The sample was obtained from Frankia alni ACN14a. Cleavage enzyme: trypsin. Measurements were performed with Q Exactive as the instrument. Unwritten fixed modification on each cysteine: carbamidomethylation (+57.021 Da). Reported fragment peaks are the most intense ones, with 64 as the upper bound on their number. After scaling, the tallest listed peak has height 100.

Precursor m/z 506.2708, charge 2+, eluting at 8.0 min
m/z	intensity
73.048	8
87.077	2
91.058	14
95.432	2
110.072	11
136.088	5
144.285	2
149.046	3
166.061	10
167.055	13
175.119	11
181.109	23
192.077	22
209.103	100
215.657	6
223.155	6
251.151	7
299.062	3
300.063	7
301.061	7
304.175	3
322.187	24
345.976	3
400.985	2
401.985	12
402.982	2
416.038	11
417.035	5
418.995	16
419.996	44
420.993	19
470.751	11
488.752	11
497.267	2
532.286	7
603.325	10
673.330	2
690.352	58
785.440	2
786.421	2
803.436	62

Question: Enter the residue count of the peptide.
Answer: 10 residues long.

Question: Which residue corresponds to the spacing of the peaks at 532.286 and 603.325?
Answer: For a gap of 71.039, the match is alanine (A), with residue mass 71.037.

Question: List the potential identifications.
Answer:
#1 AHLSAAQSAR (99%)

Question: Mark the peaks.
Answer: b2 = 209.10, y8 = 803.44, y7 = 690.35, b3 = 322.19, a2 = 181.11, y1 = 175.12, y9++ = 470.75, immonium H = 110.07, y6 = 603.33, y5 = 532.29, internal HL = 251.15, internal HL-CO = 223.16, b3-H2O = 304.18, y7-NH3 = 673.33, precursor-H2O++ = 497.27

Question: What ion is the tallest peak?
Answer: Peak m/z 209.103 -> b2: the first 2 residues (AH), charge 1+.

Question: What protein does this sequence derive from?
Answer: Glutamine-dependent NAD(+) synthetase (nadE, Q0RKR0), residues 247 to 256.

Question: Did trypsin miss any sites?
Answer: The peptide contains none.